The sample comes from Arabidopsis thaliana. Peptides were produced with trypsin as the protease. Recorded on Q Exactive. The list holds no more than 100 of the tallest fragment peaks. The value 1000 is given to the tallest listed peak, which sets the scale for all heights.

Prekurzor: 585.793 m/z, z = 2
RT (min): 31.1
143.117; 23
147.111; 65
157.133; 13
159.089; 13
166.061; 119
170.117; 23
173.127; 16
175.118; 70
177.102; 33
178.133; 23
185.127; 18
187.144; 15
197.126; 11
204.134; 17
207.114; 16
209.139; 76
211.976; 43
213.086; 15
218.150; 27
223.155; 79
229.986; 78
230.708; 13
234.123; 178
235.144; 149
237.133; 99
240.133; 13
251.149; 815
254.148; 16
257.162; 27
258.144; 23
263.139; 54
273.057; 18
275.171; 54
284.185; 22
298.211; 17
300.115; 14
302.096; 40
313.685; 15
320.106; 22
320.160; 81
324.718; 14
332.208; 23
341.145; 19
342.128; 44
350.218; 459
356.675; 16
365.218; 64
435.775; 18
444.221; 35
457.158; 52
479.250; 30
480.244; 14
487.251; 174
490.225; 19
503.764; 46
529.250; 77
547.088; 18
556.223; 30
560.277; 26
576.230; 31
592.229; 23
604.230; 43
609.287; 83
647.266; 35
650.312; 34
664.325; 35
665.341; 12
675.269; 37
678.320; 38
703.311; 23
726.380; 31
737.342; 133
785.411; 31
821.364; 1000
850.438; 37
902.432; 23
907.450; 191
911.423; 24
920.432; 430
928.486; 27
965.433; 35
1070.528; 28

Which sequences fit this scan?
LHVPDEDFAK
Confidence in the match: 99%

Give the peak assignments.
- y1+, 147.11
- y2+, 218.15
- y3+, 365.22
- y4+, 480.24
- y5+, 609.29
- y7+, 821.36
- y8+, 920.43
- y9++, 529.25
- b2+, 251.15
- b3+, 350.22
- y8-H2O+, 902.43
- b3-H2O+, 332.21
- a2+, 223.16
- int. VP, 197.13
- int. HV-CO, 209.14
- int. PD, 213.09
- int. HV, 237.13
- int. PDE, 342.13
- int. PDED, 457.16

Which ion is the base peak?
The peak at m/z 821.364 comes from y7+, that is, the last 7 residues (PDEDFAK), charge 1+.

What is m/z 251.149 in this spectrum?
The signal at m/z 251.149 is annotated b2+: the first 2 residues (LH), charge 1+.